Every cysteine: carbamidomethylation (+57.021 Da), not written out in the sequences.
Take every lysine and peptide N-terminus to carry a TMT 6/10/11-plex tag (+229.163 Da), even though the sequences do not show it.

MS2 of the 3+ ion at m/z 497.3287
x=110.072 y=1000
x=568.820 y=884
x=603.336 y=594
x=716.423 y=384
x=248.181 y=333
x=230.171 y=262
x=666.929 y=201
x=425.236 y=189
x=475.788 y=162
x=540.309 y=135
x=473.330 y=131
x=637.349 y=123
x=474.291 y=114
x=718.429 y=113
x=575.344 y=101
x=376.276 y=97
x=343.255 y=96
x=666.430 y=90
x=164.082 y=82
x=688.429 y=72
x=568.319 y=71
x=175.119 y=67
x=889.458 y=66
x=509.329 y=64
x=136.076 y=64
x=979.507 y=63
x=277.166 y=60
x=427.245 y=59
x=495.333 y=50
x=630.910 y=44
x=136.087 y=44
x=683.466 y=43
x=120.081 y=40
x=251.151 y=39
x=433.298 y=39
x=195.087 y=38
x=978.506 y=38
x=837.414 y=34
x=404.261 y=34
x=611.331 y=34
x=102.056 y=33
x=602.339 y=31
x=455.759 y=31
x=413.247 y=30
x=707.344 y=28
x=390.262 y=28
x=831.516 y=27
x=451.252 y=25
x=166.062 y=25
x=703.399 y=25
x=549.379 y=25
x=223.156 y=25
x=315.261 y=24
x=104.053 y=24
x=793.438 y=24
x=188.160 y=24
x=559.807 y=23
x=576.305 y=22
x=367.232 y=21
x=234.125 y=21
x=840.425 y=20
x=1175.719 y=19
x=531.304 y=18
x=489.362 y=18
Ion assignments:
376.276	y1 +K
473.330	y2 +P
683.466	y4 +PI
549.379	y6 2+ +GK
404.261	b3 2+ +YGK
509.329	b5 2+ +PI
136.076	immonium Y
230.171	whole tag
First choice: YGKPIPK
Match probability: 0.90
Could also be: none in contention
Modifications: only the fixed ones
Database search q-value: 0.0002

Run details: The sample was obtained from Rattus norvegicus. Experimental condition: material: adenohypophysis; multiplexed conditions: negative control and GnRH (gonadorelin) treated. The enzyme used for digestion was trypsin. The peptide ions were fragmented by HCD; the mass spectrometer was Q Exactive HF.